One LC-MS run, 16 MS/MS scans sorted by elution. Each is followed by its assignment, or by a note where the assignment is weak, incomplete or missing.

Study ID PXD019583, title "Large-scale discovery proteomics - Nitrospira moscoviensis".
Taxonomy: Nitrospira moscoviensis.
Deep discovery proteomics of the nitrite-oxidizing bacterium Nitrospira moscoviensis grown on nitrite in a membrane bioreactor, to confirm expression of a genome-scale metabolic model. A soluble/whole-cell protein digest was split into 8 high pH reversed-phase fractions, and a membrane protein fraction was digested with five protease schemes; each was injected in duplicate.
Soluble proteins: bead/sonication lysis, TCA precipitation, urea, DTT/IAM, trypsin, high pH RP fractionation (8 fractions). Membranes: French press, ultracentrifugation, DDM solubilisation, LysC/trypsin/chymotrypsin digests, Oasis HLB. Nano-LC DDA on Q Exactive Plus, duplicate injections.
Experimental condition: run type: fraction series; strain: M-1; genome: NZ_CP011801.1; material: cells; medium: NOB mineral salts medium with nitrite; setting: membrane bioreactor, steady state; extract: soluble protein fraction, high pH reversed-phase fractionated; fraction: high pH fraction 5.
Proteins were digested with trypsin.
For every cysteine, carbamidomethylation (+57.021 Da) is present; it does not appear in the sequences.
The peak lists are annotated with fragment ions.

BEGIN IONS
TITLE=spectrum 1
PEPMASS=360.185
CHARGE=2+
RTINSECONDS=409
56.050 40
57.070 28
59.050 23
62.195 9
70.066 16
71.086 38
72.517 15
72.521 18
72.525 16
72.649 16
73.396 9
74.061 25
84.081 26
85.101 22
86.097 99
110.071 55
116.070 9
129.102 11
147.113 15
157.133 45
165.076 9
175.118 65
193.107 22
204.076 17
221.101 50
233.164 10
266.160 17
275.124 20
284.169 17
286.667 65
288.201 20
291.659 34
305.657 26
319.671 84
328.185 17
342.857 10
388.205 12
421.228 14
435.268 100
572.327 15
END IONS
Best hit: unidentified

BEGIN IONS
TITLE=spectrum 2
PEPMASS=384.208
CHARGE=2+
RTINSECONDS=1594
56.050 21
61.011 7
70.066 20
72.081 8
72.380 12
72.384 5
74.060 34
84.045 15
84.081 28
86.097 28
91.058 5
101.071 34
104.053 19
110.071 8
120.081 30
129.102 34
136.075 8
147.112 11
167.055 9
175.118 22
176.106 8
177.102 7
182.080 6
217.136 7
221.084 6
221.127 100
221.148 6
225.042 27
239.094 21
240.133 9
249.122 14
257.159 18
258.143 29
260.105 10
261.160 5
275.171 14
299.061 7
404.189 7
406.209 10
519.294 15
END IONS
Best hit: unidentified

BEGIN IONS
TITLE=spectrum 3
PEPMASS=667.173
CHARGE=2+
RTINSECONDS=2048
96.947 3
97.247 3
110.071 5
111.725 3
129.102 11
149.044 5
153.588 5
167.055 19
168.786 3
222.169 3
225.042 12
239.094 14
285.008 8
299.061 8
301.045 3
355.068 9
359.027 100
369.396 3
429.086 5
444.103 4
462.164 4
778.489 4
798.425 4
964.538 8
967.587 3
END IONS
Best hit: no confident match

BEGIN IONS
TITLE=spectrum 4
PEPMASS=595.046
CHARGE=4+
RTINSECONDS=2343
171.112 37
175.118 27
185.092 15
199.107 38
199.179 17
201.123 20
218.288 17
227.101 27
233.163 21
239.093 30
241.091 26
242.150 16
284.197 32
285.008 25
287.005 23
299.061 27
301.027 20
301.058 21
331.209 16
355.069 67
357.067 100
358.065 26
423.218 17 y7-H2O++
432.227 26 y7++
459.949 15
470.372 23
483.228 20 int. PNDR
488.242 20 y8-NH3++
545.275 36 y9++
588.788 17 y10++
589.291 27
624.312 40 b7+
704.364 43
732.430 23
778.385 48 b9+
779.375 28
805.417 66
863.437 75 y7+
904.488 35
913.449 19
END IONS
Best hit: TLHGTGGPGYFLSPEPNDRPHK - uncertain

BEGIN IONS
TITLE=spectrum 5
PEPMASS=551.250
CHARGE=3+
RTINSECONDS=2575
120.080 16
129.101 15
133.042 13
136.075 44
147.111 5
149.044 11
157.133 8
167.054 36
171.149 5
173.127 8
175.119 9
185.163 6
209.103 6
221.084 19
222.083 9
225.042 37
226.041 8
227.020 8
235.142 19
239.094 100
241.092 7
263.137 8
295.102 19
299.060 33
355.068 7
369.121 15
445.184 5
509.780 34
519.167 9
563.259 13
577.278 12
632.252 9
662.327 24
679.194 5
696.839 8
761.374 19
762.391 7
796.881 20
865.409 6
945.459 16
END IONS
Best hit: no reliable match

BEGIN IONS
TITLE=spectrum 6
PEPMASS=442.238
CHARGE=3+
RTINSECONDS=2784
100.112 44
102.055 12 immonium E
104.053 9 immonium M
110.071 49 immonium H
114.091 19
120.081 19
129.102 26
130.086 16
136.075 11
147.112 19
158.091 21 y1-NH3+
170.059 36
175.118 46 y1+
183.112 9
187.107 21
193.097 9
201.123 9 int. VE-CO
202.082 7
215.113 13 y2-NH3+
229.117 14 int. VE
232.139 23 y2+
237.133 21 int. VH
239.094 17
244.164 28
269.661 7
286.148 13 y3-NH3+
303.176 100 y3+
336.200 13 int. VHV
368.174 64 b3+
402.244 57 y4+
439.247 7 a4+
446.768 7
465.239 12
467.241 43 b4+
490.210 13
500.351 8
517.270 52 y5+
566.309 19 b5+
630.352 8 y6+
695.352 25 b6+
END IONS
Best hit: MVHVVELDVAGR - secure
Intensity explained: 65%; Organism: Nitrospira moscoviensis

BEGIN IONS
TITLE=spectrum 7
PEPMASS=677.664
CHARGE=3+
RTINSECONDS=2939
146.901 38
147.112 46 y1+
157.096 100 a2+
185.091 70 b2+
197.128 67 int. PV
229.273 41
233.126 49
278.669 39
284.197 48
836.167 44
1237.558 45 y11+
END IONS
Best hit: SPYPVIHLM[Oxidation]SDQQAVSDK - outside chance

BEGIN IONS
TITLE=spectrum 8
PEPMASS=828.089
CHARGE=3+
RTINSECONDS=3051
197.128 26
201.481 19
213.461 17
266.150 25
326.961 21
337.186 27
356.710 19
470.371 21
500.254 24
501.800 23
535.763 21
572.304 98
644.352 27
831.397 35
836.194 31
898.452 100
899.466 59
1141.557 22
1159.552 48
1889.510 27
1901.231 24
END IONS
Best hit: unidentified

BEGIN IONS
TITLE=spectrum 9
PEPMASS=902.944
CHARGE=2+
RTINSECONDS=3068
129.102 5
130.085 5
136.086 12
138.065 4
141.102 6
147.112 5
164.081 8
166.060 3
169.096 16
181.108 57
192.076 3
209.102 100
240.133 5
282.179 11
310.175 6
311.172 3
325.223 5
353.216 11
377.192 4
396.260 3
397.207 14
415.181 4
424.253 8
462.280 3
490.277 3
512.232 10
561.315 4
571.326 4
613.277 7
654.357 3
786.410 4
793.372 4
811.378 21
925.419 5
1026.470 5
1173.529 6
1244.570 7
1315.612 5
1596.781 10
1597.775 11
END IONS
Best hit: not identified

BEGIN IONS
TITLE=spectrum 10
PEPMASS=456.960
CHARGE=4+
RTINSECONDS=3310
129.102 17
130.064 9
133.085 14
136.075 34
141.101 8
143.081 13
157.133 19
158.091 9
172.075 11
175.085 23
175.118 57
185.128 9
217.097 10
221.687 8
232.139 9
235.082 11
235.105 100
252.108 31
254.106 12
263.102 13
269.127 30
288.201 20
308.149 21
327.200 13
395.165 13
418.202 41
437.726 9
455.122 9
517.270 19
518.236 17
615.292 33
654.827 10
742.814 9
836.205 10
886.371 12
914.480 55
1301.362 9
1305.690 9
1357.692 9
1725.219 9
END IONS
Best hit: not identified

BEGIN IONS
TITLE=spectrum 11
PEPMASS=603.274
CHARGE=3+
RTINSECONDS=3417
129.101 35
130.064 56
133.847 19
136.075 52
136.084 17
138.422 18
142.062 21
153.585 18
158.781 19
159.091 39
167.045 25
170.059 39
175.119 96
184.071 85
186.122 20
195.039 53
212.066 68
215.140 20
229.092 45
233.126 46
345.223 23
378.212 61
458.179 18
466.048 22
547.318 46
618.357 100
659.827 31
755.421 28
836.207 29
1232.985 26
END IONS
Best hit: unassigned

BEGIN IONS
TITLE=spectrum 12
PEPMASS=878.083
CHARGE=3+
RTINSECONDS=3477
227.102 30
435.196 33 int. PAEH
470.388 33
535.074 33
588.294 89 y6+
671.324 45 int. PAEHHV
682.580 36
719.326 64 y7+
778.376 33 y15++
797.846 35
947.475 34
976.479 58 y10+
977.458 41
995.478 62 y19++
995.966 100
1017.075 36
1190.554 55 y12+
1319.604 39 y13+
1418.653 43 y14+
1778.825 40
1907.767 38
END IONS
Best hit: AAMQQLPAEHHVEDVGTVMPGMAGR - probable
Intensity explained: 53%; Organism: Nitrospira moscoviensis

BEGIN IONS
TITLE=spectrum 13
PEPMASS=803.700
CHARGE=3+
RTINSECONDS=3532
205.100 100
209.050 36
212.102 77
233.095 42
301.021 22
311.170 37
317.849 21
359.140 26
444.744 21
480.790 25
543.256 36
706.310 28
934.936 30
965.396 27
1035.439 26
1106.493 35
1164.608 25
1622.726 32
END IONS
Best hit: not identified

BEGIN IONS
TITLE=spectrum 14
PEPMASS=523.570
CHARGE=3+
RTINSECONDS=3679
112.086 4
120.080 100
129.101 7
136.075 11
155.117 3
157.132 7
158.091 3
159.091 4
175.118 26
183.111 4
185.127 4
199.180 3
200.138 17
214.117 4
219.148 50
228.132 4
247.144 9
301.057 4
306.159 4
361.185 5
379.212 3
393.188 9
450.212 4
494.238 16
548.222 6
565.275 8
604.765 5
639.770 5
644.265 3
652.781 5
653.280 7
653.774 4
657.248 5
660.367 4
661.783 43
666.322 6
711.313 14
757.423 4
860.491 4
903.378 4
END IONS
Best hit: no peptide assigned

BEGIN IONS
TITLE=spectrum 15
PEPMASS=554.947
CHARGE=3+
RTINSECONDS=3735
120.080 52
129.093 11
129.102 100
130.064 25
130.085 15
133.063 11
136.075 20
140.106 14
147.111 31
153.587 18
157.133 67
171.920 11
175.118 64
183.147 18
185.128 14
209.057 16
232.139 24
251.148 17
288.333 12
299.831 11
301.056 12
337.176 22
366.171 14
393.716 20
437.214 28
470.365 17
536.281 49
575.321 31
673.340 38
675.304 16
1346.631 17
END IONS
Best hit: unassigned

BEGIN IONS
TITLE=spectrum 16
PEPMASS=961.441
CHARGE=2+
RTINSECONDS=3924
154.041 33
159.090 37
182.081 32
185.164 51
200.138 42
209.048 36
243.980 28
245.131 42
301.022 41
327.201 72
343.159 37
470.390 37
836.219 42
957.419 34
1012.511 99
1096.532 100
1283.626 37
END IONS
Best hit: unidentified